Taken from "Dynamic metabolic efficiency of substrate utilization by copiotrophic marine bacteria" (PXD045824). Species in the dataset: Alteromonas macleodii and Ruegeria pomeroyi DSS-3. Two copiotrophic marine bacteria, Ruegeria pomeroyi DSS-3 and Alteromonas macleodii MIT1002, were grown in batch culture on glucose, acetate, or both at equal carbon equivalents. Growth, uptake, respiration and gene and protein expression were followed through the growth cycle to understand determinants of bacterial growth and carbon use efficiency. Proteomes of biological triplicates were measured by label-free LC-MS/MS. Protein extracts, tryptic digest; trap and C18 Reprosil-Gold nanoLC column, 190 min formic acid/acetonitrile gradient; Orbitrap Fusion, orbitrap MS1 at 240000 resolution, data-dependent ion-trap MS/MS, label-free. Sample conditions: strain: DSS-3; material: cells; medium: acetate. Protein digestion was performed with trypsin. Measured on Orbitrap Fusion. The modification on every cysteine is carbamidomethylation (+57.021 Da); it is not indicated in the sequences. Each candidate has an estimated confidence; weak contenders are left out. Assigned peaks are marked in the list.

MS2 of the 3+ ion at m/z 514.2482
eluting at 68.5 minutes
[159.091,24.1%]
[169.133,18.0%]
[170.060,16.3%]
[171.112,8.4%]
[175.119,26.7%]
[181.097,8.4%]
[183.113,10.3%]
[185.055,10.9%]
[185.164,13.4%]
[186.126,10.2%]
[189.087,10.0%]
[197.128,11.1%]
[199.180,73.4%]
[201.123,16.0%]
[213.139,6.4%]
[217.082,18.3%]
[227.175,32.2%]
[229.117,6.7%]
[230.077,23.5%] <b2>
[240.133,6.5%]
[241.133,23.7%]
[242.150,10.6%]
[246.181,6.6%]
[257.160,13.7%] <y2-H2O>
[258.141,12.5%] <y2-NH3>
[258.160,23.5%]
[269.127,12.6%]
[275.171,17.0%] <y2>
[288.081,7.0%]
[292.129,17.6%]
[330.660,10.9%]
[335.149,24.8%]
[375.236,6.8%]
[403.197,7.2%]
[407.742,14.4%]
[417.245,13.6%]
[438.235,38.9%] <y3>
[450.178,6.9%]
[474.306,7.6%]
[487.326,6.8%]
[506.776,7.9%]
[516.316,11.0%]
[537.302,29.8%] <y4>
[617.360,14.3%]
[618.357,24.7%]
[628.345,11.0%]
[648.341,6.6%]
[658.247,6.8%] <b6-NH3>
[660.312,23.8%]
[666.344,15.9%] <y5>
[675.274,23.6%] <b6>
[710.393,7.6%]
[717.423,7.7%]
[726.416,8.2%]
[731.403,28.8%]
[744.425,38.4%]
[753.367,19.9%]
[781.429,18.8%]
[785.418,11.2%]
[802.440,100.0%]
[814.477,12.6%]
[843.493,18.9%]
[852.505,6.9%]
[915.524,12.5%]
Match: DNMKGELSEVYQK
Estimated confidence: confident
PTMs: none
Theoretical neutral mass: 1539.7239 Da
Precursor error: -0.7 ppm
Bond coverage: 6 of 12
Species: Ruegeria pomeroyi
Probable second peptide in the scan: LLANTVIER/2 at m/z 514.81, with y1 = 175.119; b2 = 227.175; y3 = 417.245; y4 = 516.316; y5 = 617.360; y6 = 731.403; y7 = 802.440; y8 = 915.524